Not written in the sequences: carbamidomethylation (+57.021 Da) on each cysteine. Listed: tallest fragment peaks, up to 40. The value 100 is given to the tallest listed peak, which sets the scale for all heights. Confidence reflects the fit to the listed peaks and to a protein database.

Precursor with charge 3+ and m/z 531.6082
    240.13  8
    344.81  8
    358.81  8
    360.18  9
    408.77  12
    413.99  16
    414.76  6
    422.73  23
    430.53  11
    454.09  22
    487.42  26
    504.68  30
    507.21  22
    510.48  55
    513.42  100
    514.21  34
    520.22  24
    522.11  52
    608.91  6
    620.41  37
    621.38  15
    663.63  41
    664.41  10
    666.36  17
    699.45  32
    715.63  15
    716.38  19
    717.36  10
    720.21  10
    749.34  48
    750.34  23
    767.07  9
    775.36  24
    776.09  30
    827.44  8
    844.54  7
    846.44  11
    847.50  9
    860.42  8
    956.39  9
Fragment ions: 749.34 [y6], 663.63 [y10++], 620.41 [y5], 487.42 [b7++], 422.73 [b6++], 750.34 [y6 iso1], 507.21 [y4], 716.38 [b5], 621.38 [y5 iso1], 717.36 [b5 iso1], 720.21 [y11++], 360.18 [y3], 860.42 [y7-NH3], 358.81 [b5++], 240.13 [a2], 827.44 [b6-NH3], 844.54 [b6]
Peptide matches:
1. (+26)-QLREYQELM(ox)NVK (likely)
Observed mass: 1591.803 Da

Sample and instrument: This one is from Homo sapiens. Conditions of this sample: strain: MCF-7; material: cells; extract: immunoprecipitate, in-gel trypsin digest. Proteins were digested with trypsin. Fragments were measured at unit resolution, so match them within 0.5 m/z.